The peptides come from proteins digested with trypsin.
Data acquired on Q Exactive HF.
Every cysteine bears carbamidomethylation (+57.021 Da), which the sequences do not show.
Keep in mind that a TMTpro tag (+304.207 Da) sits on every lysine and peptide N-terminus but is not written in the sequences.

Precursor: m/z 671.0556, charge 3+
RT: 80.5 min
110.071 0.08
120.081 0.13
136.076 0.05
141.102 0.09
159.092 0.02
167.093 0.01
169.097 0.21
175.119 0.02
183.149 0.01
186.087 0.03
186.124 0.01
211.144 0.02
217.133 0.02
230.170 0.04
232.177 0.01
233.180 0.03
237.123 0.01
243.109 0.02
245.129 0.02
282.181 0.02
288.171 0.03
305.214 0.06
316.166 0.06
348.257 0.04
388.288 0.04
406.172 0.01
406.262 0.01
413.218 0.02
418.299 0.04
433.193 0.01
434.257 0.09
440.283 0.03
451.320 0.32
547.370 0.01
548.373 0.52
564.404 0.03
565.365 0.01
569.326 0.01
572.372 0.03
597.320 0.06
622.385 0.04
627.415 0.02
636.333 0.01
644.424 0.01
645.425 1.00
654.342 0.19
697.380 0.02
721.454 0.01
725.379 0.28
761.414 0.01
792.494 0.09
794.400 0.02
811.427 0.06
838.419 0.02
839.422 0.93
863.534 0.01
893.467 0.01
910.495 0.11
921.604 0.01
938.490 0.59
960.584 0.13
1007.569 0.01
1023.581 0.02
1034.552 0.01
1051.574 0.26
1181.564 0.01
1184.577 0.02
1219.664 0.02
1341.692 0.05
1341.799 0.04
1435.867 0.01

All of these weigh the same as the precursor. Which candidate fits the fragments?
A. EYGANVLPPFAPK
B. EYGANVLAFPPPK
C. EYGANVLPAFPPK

Answer: C
Looking at matched b and y ions, we get 11 for A, 11 for B and 14 for C.

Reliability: 0.99
Interpreted peaks:
| m/z | ion |
|---|---|
| 120.081 | Imm-F |
| 136.076 | Imm-Y |
| 141.102 | internal PA-28 |
| 169.097 | internal PA |
| 183.149 | internal LP-28 |
| 186.087 | internal AN |
| 211.144 | internal LP |
| 217.133 | internal FP-28 |
| 243.109 | internal GAN |
| 245.129 | internal FP |
| 282.181 | internal LPA |
| 305.214 | intact tag |
| 316.166 | internal PAF |
| 406.172 | internal YGAN |
| 406.262 | a1 |
| 413.218 | internal PAFP |
| 434.257 | b1 |
| 451.320 | y1 |
| 548.373 | y2 |
| 569.326 | a2 |
| 597.320 | b2 |
| 627.415 | y3-18 |
| 636.333 | b3-18 |
| 645.425 | y3 |
| 654.342 | b3 |
| 697.380 | a4 |
| 725.379 | b4 |
| 792.494 | y4 |
| 811.427 | a5 |
| 839.422 | b5 |
| 863.534 | y5 |
| 910.495 | a6 |
| 938.490 | b6 |
| 960.584 | y6 |
| 1023.581 | a7 |
| 1034.552 | b7-17 |
| 1051.574 | b7 |
| 1219.664 | b9 |